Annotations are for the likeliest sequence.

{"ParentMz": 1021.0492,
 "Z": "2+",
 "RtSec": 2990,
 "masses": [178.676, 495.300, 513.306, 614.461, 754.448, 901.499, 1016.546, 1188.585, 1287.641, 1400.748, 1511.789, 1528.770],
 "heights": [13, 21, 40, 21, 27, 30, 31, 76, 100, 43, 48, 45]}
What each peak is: y8 at 901.499, y9 at 1016.546, y11 at 1188.585, y12 at 1287.641, y13 at 1400.748, y14 at 1528.770, b5 at 513.306, b7 at 754.448, y14-NH3 at 1511.789, b5-H2O at 495.300
Candidate peptides:
1) VGDKIQIVGDDLTVTNPTR	90%
Share of listed intensity explained: 93%
Organism: Candida albicans
Observed mass: 2040.084 Da
Order taken from the database: V1-I5, G9-D10, L12-R19

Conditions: The sample comes from Candida albicans. Sample conditions: strain: T0; genotype: wild type; material: cells; medium: YPD; time: exponential phase (OD 1.0-1.5). Cleavage enzyme: trypsin. Mass spectrometer used: Q Exactive.